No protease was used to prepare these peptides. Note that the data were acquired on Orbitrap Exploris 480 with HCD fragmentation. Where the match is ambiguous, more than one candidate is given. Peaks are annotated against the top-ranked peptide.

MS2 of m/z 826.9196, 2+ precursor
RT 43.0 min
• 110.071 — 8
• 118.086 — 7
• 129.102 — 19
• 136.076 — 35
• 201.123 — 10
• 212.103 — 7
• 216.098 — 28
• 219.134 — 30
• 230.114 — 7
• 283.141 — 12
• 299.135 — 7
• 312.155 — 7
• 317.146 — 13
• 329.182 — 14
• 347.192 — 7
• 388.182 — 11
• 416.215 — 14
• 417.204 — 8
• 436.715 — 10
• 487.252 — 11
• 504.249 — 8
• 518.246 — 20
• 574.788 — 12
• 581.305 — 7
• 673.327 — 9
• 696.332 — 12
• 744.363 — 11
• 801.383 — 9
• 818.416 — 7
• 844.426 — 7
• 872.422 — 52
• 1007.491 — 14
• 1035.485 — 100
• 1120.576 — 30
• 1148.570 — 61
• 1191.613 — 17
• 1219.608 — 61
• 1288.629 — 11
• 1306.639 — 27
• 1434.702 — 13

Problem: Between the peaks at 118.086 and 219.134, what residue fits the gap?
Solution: The residue mass of threonine (T) is 101.048, which matches the gap of 101.048.

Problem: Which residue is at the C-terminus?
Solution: That is valine (V).

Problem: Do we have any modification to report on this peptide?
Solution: No, none.

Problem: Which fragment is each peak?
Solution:
y1 118.086
y2 219.134
y3 347.192
b7 673.327
b8 744.363
b9 801.383
b10 872.422
b10(2+) 436.715
b11 1035.485
b11(2+) 518.246
b12 1148.570
b12(2+) 574.788
b13 1219.608
b14 1306.639
b15 1434.702
y2-18 201.123
y3-18 329.182
y4-18 416.215
y5-18 487.252
b14-18 1288.629
a3 230.114
a10 844.426
a11 1007.491
a12 1120.576
a13 1191.613
int SQ 216.098
int SQT-18 299.135
int SQT 317.146
int ASQT 388.182
Imm-Y 136.076

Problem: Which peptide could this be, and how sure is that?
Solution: AADSRATAGAYIASQTV [99%]